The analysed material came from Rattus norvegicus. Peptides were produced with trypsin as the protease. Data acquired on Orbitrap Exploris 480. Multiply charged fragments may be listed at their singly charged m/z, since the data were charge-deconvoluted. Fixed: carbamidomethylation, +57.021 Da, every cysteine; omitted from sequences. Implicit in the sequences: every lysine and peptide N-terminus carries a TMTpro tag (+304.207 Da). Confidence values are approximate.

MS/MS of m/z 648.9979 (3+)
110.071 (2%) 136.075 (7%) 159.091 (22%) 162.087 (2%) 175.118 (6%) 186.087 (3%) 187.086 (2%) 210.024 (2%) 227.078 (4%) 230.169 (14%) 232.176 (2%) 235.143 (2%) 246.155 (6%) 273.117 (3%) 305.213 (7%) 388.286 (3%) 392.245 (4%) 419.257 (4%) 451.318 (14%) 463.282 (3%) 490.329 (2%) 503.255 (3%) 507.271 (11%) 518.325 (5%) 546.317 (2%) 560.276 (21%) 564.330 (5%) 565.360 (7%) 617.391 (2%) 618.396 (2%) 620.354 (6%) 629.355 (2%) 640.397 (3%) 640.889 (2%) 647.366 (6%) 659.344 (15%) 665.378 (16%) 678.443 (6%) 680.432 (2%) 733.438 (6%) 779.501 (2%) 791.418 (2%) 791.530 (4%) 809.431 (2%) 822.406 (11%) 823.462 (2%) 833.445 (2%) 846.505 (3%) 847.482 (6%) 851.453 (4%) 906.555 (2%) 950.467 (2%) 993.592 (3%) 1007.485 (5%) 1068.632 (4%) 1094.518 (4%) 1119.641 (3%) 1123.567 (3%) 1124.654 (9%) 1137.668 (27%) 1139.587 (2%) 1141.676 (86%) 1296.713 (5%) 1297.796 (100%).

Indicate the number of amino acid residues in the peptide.
16 residues.

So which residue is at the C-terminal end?
R, arginine.

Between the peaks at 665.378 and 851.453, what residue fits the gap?
Peak-to-peak difference 186.075; matches tryptophan (W), residue mass 186.079.

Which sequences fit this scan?
SATTWSGQYVGGAEAR [99%]

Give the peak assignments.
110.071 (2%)[none] 136.075 (7%)[Imm-Y] 159.091 (22%)[Imm-W] 162.087 (2%)[none] 175.118 (6%)[y1] 186.087 (3%)[internal GGA] 187.086 (2%)[none] 210.024 (2%)[none] 227.078 (4%)[none] 230.169 (14%)[none] 232.176 (2%)[none] 235.143 (2%)[none] 246.155 (6%)[y2] 273.117 (3%)[internal SGQ] 305.213 (7%)[whole tag] 388.286 (3%)[none] 392.245 (4%)[b1] 419.257 (4%)[none] 451.318 (14%)[none] 463.282 (3%)[b2] 490.329 (2%)[none] 503.255 (3%)[y5] 507.271 (11%)[none] 518.325 (5%)[none] 546.317 (2%)[b3-H2O] 560.276 (21%)[y6] 564.330 (5%)[b3] 565.360 (7%)[none] 617.391 (2%)[none] 618.396 (2%)[none] 620.354 (6%)[none] 629.355 (2%)[none] 640.397 (3%)[none] 640.889 (2%)[none] 647.366 (6%)[b4-H2O] 659.344 (15%)[y7] 665.378 (16%)[b4] 678.443 (6%)[none] 680.432 (2%)[none] 733.438 (6%)[none] 779.501 (2%)[none] 791.418 (2%)[none] 791.530 (4%)[none] 809.431 (2%)[none] 822.406 (11%)[y8] 823.462 (2%)[a5] 833.445 (2%)[b5-H2O] 846.505 (3%)[none] 847.482 (6%)[none] 851.453 (4%)[b5] 906.555 (2%)[none] 950.467 (2%)[y9] 993.592 (3%)[none] 1007.485 (5%)[y10] 1068.632 (4%)[none] 1094.518 (4%)[y11] 1119.641 (3%)[none] 1123.567 (3%)[b8] 1124.654 (9%)[none] 1137.668 (27%)[none] 1139.587 (2%)[none] 1141.676 (86%)[none] 1296.713 (5%)[none] 1297.796 (100%)[none].

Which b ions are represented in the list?
b1, b2, b3, b4, b5 and b8.

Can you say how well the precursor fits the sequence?
Theoretical m/z 648.9960; mass error +2.9 ppm.

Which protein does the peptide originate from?
Streptavidin (P22629, Streptomyces avidinii), residues 112 to 127.